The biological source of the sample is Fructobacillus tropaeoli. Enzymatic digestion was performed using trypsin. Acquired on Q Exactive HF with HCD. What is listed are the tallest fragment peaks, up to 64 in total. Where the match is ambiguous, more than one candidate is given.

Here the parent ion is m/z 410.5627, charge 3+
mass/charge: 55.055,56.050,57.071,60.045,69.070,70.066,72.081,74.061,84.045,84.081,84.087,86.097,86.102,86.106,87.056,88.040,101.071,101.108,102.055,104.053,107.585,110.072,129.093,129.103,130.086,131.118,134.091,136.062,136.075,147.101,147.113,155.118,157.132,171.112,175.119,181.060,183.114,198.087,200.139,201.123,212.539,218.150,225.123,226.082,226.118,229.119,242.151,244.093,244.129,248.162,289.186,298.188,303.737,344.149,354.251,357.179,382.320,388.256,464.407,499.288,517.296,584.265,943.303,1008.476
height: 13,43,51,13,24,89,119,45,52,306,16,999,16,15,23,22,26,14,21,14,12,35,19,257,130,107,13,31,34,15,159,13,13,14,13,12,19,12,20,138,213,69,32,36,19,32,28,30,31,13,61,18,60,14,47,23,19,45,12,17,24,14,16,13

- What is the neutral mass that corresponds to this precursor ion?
  Taking the proton mass 1.00728 off the m/z and then multiplying by 3 gives 1228.666 Da.

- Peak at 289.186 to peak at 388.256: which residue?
  Peak-to-peak difference 99.070; matches valine (V), residue mass 99.068.

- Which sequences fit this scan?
  LQDIDKEVAAK 99%

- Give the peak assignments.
  86.10 (immonium L/I), 84.08 (immonium K-NH3), 129.10 (y1-H2O), 147.11 (y1), 201.12 (y2-NH3), 130.09 (y1-NH3), 72.08 (immonium V), 218.15 (y2), 289.19 (y3), 84.05 (immonium E-H2O), 74.06 (y1++), 388.26 (y4), 229.12 (internal DI), 225.12 (b2-NH3), 244.13 (internal DK), 244.09 (internal QD), 242.15 (b2), 101.07 (immonium Q), 517.30 (y5), 357.18 (b3), 88.04 (immonium D), 102.06 (immonium E), 200.14 (y2-H2O), 499.29 (y5-H2O), 171.11 (internal VA), 101.11 (immonium K)

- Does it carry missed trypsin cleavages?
  The sequence shows 1: after K6.

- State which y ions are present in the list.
  y1, y2, y3, y4 and y5.

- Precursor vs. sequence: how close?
  Computed m/z 410.5627, giving 0.0 ppm error.

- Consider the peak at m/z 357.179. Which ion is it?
  The m/z 357.179 peak is b3, meaning the first 3 residues (LQD), charge 1+.